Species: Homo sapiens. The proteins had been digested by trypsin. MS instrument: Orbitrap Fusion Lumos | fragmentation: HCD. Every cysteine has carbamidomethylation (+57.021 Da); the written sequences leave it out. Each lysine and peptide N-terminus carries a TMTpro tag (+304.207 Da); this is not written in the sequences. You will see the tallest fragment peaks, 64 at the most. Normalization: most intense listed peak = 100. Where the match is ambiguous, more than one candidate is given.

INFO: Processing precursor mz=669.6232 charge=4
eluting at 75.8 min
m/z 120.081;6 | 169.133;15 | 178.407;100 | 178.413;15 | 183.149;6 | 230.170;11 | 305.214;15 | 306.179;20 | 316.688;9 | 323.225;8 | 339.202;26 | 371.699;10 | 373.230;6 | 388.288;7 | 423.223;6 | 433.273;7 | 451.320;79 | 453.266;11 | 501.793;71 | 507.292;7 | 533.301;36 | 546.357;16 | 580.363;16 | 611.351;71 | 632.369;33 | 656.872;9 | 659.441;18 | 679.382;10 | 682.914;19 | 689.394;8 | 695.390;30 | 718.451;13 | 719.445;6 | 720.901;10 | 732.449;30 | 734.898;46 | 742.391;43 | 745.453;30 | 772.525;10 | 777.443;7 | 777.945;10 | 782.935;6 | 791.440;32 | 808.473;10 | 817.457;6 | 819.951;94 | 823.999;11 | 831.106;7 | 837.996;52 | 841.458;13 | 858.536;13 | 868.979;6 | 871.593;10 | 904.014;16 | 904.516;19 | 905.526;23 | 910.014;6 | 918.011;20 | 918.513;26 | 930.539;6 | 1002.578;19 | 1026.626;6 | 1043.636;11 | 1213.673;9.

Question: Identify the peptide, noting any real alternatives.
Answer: QLILVGDHCQLGPVVMCK, probability 99%

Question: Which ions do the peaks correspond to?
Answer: 305.214 is cleaved tag, 306.179 is y2²⁺, 371.699 is y3²⁺, 433.273 is b1, 451.320 is y1, 546.357 is b2, 611.351 is y2, 659.441 is b3, 734.898 is b10²⁺, 742.391 is y3, 772.525 is b4, 782.935 is b11-NH3²⁺, 791.440 is b11²⁺, 819.951 is b12²⁺, 841.458 is y4, 871.593 is b5, 918.011 is b14²⁺, 918.513 is b14²⁺ 13C, 1043.636 is b7

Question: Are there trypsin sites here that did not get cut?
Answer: None present.

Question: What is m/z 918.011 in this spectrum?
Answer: mz=918.011; ion=b14²⁺; description=the first 14 residues (QLILVGDHCQLGPV), charge 2+

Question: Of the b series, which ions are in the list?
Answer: b1, b2, b3, b4, b5, b7, b10, b11, b12 and b14.